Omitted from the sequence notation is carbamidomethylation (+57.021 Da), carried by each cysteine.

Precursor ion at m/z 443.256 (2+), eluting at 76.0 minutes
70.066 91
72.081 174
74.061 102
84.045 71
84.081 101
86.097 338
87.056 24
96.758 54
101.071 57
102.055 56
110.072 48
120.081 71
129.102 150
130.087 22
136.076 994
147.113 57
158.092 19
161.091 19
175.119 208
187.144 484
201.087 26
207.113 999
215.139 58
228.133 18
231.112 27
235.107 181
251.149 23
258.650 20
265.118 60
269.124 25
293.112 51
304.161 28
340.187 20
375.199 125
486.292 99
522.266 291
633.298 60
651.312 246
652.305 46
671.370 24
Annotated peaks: P immonium = 70.066, a1 = 74.061, E-18 immonium = 84.045, K-17 immonium = 84.081, L/I immonium = 86.097, N immonium = 87.056, E immonium = 102.055, y1-18 = 129.102, y1-17 = 130.087, y1 = 147.113, a2 = 187.144, b2 = 215.139, internal PLE = 340.187, y4 = 486.292, y6 = 671.370
Proposed peptide: TINAPLEK, probability 85%
Mods: none | Theoretical neutral mass: 884.4967 Da | Explained intensity: 30% | Bonds covered: 3 of 7 | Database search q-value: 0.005 | Order taken from the database: T1-I2, N3-A4, P5-E7

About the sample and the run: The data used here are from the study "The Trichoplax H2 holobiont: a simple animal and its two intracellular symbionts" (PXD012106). Organism of origin: Trichoplax sp. H2. Sample details: material: whole animals. The peptides result from digestion with trypsin. Acquisition details: instrument Q Exactive, fragmentation HCD.